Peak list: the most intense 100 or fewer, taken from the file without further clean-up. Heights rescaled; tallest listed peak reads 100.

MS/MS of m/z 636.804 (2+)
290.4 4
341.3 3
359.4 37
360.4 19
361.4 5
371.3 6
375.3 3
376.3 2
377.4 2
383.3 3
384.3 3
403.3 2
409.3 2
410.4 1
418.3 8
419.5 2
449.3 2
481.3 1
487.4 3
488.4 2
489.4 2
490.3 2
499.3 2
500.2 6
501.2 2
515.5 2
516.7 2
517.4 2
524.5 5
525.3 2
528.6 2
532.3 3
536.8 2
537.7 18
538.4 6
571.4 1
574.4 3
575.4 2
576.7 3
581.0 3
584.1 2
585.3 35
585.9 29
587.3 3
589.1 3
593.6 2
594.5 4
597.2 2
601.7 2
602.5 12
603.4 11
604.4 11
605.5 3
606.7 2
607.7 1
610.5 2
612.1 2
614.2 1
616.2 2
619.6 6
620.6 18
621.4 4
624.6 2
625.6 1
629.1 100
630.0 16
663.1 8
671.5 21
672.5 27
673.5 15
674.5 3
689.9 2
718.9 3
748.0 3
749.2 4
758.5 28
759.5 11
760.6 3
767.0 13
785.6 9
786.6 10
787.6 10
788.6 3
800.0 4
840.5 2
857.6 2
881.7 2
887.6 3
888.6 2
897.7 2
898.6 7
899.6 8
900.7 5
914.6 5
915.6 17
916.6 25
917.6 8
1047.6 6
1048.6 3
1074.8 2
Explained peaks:
m/z 359.4: y3
m/z 487.4: y4
m/z 671.5: y6
m/z 785.6: y7
m/z 898.6: y8
m/z 375.3: b3
m/z 602.5: b5
m/z 786.6: b7
m/z 914.6: b8
m/z 758.5: a7
Interpretation: AE[Methyl]C[Carbamidomethyl]LNPSQPSR
How sure: probable, 85%
Could also be: nothing close
Modifications: methylation on E2 and carbamidomethylation on C3 | Chemical formula: C51H85N17O19S | Intensity explained: 19% | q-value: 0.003 | From protein: Nidogen-1 (NID1, P14543) | Protein's organism: Homo sapiens | Precursor neutral mass: 1271.593 Da

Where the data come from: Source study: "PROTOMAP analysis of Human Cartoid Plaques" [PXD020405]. The biological material was derived from Homo sapiens. Enzyme used for proteolysis: trypsin. Precursors were fragmented using CID. Expect fragment mass errors of up to 0.5 m/z.